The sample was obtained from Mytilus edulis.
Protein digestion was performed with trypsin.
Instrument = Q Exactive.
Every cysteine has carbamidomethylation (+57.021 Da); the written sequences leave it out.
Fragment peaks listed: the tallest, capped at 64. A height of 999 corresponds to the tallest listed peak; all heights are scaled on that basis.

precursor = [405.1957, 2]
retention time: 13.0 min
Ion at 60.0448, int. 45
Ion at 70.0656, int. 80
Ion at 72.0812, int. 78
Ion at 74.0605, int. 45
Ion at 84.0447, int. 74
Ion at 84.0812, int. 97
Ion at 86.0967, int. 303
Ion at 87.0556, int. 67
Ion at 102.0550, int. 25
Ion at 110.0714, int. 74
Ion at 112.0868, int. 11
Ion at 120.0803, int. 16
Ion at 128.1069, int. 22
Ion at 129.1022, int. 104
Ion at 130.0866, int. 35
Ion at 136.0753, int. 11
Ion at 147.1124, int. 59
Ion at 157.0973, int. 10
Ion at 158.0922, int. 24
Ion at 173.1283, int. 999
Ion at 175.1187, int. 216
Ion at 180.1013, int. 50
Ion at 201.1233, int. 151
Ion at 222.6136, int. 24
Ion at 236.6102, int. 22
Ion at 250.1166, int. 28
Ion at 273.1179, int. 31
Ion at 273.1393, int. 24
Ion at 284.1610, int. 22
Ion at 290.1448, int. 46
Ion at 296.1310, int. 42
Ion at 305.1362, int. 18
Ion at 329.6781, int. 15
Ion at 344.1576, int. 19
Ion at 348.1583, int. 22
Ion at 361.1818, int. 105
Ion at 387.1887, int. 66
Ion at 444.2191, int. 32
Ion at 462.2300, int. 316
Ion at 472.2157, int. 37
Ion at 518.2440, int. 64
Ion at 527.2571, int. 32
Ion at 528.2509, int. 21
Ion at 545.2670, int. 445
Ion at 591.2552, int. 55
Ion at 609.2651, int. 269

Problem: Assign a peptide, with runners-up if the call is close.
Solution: SLM(+15.99)TADR (99%)

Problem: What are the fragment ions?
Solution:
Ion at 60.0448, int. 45 a1
Ion at 70.0656, int. 80 unknown
Ion at 72.0812, int. 78 unknown
Ion at 74.0605, int. 45 immonium T
Ion at 84.0447, int. 74 unknown
Ion at 84.0812, int. 97 unknown
Ion at 86.0967, int. 303 immonium L/I
Ion at 87.0556, int. 67 unknown
Ion at 102.0550, int. 25 unknown
Ion at 110.0714, int. 74 unknown
Ion at 112.0868, int. 11 immonium R-17
Ion at 120.0803, int. 16 unknown
Ion at 128.1069, int. 22 unknown
Ion at 129.1022, int. 104 unknown
Ion at 130.0866, int. 35 unknown
Ion at 136.0753, int. 11 unknown
Ion at 147.1124, int. 59 unknown
Ion at 157.0973, int. 10 unknown
Ion at 158.0922, int. 24 y1-17
Ion at 173.1283, int. 999 a2
Ion at 175.1187, int. 216 y1
Ion at 180.1013, int. 50 unknown
Ion at 201.1233, int. 151 b2
Ion at 222.6136, int. 24 y4-18^2+
Ion at 236.6102, int. 22 unknown
Ion at 250.1166, int. 28 unknown
Ion at 273.1179, int. 31 y2-17
Ion at 273.1393, int. 24 y5-64^2+
Ion at 284.1610, int. 22 b3-64
Ion at 290.1448, int. 46 y2
Ion at 296.1310, int. 42 y5-18^2+
Ion at 305.1362, int. 18 y5^2+
Ion at 329.6781, int. 15 unknown
Ion at 344.1576, int. 19 y3-17
Ion at 348.1583, int. 22 b3
Ion at 361.1818, int. 105 y3
Ion at 387.1887, int. 66 unknown
Ion at 444.2191, int. 32 y4-18
Ion at 462.2300, int. 316 y4
Ion at 472.2157, int. 37 unknown
Ion at 518.2440, int. 64 unknown
Ion at 527.2571, int. 32 unknown
Ion at 528.2509, int. 21 unknown
Ion at 545.2670, int. 445 y5-64
Ion at 591.2552, int. 55 y5-18
Ion at 609.2651, int. 269 y5

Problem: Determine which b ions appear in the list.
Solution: b2 and b3.